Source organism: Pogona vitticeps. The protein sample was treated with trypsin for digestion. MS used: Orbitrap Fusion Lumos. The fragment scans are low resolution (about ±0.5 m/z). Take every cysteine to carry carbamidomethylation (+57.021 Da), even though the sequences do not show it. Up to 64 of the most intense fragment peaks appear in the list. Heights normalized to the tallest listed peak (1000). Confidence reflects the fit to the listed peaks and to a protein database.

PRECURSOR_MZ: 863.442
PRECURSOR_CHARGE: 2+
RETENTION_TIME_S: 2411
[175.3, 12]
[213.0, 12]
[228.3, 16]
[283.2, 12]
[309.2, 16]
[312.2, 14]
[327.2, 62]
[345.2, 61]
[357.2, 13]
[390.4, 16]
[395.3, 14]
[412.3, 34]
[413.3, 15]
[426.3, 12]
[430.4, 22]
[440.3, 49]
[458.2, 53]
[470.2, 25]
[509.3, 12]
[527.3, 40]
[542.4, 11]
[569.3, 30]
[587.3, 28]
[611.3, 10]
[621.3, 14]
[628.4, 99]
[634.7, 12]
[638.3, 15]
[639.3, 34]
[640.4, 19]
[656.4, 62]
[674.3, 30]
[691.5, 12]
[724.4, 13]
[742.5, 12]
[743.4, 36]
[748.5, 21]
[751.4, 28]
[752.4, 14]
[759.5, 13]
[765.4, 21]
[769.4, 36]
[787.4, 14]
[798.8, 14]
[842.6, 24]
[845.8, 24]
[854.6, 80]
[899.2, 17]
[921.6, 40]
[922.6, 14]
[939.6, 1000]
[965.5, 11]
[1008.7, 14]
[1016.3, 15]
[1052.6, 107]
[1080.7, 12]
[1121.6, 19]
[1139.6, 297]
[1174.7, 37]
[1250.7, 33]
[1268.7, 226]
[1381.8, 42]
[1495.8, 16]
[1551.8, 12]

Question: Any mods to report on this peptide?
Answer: No reportable modification.

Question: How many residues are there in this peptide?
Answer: A total of 15 residues.

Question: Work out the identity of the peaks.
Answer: y8 = 939.6, y10 = 1139.6, y11 = 1268.7, y9 = 1052.6, y5 = 628.4, precursor-H2O^2 = 854.6, b6-H2O = 656.4, b3-H2O = 327.2, b3 = 345.2, b4 = 458.2, b4-H2O = 440.3, y12 = 1381.8, y8-H2O = 921.6, y4 = 527.3, y6 = 743.4, b7-H2O = 769.4, y11-H2O = 1250.7, b6 = 674.3, b5-H2O = 569.3, b5 = 587.3, y8^2 = 470.2, y7 = 842.6, a4 = 430.4, y13^2 = 748.5, b7 = 787.4, b14 = 1551.8

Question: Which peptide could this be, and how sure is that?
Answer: ETNLESIPVDTHSKR (0.99)

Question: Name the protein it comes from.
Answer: Vimentin (VIM, A0A6J0UNM8), residues 424 to 438.

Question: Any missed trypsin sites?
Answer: 1: after K14.

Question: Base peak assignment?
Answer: The identity of the m/z 939.6 peak is y8: the last 8 residues (PVDTHSKR), charge 1+.